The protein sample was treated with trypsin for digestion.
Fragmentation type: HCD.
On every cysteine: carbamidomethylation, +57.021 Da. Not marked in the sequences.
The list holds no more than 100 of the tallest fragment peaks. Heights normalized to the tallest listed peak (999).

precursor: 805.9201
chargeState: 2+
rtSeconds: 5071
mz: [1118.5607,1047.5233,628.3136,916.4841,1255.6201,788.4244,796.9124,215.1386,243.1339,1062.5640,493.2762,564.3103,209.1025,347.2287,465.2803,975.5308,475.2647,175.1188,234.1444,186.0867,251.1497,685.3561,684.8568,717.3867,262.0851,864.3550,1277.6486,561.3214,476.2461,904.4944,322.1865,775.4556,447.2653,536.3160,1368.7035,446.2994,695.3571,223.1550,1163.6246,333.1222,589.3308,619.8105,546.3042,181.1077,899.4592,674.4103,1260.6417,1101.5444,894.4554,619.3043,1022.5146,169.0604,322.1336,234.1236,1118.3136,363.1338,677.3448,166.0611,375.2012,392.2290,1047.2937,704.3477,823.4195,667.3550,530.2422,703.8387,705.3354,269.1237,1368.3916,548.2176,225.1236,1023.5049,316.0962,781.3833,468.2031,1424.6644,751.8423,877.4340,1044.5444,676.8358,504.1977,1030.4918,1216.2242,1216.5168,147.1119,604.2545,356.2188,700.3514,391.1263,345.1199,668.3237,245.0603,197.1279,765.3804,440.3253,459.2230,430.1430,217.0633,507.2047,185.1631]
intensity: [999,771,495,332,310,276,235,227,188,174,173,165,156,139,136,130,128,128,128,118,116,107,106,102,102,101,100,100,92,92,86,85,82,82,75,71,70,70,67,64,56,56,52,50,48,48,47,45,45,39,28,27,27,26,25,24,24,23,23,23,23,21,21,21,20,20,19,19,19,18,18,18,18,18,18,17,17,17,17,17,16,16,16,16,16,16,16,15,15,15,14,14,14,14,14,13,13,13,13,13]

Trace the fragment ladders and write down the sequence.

The 2+ precursor ion, m/z 805.9201, has neutral mass 1609.826 Da.

y series from the C-terminal end, starting value H2O + H+ (19.018):
y1 175.1188: +156.1010 = R
y3 375.2012: +200.0824 = a gap, perhaps A + E
y4 476.2461: +101.0449 = T
y5 589.3308: +113.0847 = L/I
y6 717.3867: +128.0559 = Q
y7 788.4244: +71.0377 = A
y8 916.4841: +128.0597 = Q
y9 1047.5233: +131.0392 = M
y10 1118.5607: +71.0374 = A
y11 1255.6201: +137.0594 = H
y12 1368.7035: +113.0834 = L/I
Remaining mass between the last y ion and MH+: 242.13 = a gap, perhaps E + L/I, or K + N

From a start of one proton (1.007), the b ions read from the N-terminal end:
b2 243.1339: +242.1266 = a gap, perhaps E + L/I, or K + N
b3 356.2188: +113.0849 = L/I
b4 493.2762: +137.0574 = H
b5 564.3103: +71.0341 = A
b6 695.3571: +131.0468 = M
b7 823.4195: +128.0624 = Q
b8 894.4554: +71.0359 = A
b9 1022.5146: +128.0592 = Q

Combined: <gap 242.1266>LHAMQAQLT<gap 200.0824>R. These steps give only the mass of each gap. Any L could be I.

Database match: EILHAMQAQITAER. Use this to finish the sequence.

242.1266: EI, 242.127 by calculation
200.0824: AE, 200.080 by calculation
Calculated mass 1609.825 Da; observed 1609.826 Da.

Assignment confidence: secure, 99%
Peak assignments:
y(1) 175.1188
int HA-CO 181.1077
int HA 209.1025
a(2) 215.1386
int LH-CO 223.1550
b(2)-H2O 225.1236
b(2) 243.1339
int LH 251.1497
int LHA 322.1865
b(3) 356.2188
y(3) 375.2012
y(4)-NH3 459.2230
a(4) 465.2803
int HAMQ 468.2031
b(4)-H2O 475.2647
y(4) 476.2461
b(4) 493.2762
a(5) 536.3160
b(5)-H2O 546.3042
b(5) 564.3103
y(5) 589.3308
y(11)-H2O++ 619.3043
y(11)-H2O++ isotope 619.8105
y(11)++ 628.3136
a(6) 667.3550
b(6)-H2O 677.3448
y(12)++ 684.8568
y(12)++ isotope 685.3561
b(6) 695.3571
y(6) 717.3867
y(7) 788.4244
precursor-H2O++ 796.9124
b(7) 823.4195
b(8) 894.4554
y(8)-NH3 899.4592
y(8) 916.4841
b(9) 1022.5146
y(9)-NH3 1030.4918
y(9) 1047.5233
y(10)-NH3 1101.5444
y(10) 1118.5607
y(11) 1255.6201
y(12) 1368.7035
Probably co-isolated: GQM[Oxidation]NTSAETIDVLSK/2 at m/z 805.39, with y(1) 147.1119, b(2) 186.0867, y(2) 234.1444, b(3) 333.1222, y(3) 347.2287, y(4) 446.2994, y(5) 561.3214, y(6) 674.4103, y(7) 775.4556, y(8) 904.4944, y(9) 975.5308, y(10) 1062.5640